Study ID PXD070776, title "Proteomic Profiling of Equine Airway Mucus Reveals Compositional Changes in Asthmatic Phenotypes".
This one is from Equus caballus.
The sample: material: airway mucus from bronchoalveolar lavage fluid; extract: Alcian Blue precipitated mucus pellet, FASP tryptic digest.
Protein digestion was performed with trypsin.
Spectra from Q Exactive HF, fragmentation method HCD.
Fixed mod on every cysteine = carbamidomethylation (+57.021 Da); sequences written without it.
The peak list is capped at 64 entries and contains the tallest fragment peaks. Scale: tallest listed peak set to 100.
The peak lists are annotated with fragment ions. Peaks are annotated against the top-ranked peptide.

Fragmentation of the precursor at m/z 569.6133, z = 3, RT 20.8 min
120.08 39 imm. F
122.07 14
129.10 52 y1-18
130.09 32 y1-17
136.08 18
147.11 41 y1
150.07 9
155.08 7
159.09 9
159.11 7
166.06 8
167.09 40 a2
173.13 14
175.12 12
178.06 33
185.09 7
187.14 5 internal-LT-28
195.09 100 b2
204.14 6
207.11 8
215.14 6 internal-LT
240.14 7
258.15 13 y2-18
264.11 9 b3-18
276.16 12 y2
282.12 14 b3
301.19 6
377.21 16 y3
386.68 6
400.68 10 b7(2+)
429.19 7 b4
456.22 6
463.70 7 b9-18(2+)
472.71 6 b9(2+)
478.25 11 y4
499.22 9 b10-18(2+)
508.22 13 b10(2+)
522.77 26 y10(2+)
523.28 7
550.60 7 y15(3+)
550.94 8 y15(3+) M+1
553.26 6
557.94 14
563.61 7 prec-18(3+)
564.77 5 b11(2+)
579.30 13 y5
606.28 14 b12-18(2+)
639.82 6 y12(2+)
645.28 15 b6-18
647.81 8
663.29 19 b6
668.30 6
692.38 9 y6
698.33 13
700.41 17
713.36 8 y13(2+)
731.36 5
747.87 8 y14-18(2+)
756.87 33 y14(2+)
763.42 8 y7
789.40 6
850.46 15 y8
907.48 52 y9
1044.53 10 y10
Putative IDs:
1. GHSFSFHGSALTTTEK	99%
Formula: C75H111N21O25; Monoisotopic mass: 1705.8060 Da; Explained intensity: 73%; Backbone bonds with an ion: 14 of 15; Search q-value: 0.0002; Protein: GDH/6PGL endoplasmic bifunctional protein (H6PD, A0A3Q2I1G0); Protein positions: 74-89; Species: Equus caballus